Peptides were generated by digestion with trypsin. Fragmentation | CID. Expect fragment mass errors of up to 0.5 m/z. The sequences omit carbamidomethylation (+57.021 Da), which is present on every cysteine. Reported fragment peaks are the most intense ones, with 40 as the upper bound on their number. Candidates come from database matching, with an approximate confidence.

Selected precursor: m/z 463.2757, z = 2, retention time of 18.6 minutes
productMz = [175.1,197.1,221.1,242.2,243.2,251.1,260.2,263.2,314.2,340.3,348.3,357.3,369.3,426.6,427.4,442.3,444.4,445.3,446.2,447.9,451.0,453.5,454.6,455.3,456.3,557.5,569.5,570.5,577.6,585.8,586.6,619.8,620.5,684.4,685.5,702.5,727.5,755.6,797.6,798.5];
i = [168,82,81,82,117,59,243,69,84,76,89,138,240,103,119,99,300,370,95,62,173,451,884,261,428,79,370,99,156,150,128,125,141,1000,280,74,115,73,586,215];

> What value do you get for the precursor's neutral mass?
924.537 Da. Working: subtract the proton mass 1.00728 from the m/z, then multiply by 2.

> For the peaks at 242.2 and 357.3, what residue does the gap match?
The gap equals 115.1 and corresponds to aspartate (D), which has a residue mass of 115.0.

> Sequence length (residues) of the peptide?
The peptide has 8 residues.

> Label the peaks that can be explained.
175.1 y1 +R, 369.3 y3 +PP, 456.3 y4 +S, 569.5 y5 +I, 684.4 y6 +D, 797.6 y7 +I, 242.2 b2 +KI, 357.3 b3 +D, 557.5 b5 +IS, 340.3 b3-17, 454.6 precursor-18^2, 570.5 y5+i, 685.5 y6+i, 798.5 y7+i

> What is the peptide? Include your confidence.
KIDISPPR (prob. 99%)

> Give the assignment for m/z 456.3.
The ion observed at m/z 456.3 is y4. It represents the last 4 residues (SPPR), charge 1+.

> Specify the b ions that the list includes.
b2, b3 and b5.